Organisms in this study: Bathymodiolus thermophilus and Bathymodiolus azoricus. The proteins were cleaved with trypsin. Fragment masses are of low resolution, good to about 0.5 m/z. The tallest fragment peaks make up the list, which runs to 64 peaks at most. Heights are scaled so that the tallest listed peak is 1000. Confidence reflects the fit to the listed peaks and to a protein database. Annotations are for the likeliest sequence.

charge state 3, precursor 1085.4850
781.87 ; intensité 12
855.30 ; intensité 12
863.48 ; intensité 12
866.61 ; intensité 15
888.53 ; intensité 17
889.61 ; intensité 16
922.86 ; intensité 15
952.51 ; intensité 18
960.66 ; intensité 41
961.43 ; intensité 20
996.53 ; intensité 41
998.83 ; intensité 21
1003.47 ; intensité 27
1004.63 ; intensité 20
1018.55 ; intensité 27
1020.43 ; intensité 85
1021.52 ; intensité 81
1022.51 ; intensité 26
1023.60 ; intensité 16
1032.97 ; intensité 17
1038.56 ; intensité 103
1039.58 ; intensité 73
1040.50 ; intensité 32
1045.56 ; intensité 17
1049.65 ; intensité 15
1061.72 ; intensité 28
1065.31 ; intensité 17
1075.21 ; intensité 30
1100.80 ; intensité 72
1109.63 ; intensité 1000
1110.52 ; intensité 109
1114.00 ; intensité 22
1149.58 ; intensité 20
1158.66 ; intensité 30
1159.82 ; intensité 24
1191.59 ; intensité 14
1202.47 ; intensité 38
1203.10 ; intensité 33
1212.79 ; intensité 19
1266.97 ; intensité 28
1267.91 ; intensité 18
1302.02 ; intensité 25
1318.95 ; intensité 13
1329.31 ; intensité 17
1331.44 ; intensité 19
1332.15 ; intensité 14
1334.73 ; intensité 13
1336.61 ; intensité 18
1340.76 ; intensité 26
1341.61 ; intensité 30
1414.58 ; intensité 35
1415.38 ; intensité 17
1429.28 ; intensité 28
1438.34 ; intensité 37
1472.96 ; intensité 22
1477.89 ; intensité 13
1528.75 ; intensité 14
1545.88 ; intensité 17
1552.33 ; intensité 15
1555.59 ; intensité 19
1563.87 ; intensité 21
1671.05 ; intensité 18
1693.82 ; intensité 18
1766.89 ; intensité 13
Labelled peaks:
  960.66 y18^2+
  1158.66 y22^2+
  1038.56 b9
  1020.43 b9-18
  1039.58 b9 isotope
Top hit: NNAEFFESVPEAGNSVNNSTEEGSYTVSFK (confidence 0.90)
Modifications: none
Chemical formula: C140H204N36O54
Monoisotopic mass: 3253.4324 Da
Intensity explained: 12%
Backbone bonds with an ion: 3 of 29
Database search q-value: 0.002